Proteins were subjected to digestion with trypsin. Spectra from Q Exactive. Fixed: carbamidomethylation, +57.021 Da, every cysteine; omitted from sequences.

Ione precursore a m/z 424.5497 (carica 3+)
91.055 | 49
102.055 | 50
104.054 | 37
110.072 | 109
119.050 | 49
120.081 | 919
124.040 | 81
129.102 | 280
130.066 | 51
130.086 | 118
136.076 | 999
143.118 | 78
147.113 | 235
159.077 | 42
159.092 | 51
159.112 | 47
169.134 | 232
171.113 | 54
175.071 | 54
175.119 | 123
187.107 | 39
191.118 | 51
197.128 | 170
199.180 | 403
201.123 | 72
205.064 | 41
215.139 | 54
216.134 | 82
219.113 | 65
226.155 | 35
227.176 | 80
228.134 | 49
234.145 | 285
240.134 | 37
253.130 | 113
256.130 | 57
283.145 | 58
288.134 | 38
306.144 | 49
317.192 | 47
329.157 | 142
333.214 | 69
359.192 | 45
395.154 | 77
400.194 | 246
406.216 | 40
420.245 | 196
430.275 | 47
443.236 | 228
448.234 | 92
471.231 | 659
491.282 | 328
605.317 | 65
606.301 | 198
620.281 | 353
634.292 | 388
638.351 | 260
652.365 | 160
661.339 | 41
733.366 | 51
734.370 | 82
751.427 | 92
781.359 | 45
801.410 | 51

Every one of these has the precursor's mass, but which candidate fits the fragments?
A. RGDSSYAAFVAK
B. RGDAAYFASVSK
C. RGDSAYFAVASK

B fits best.

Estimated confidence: 99%
Peak annotations:
120.081 imm(F)
129.102 y1-H2O
130.086 y1-NH3
136.076 imm(Y)
147.113 y1
159.077 int(AS)
159.112 int(SV-CO)
187.107 int(SV)
191.118 int(FA-CO)
216.134 y2-H2O
219.113 int(FA)
234.145 y2
306.144 int(AAY)
329.157 b3
333.214 y3
400.194 b4
420.245 y4
443.236 a5
471.231 b5
491.282 y5
606.301 a6
634.292 b6
638.351 y6
781.359 b7
801.410 y7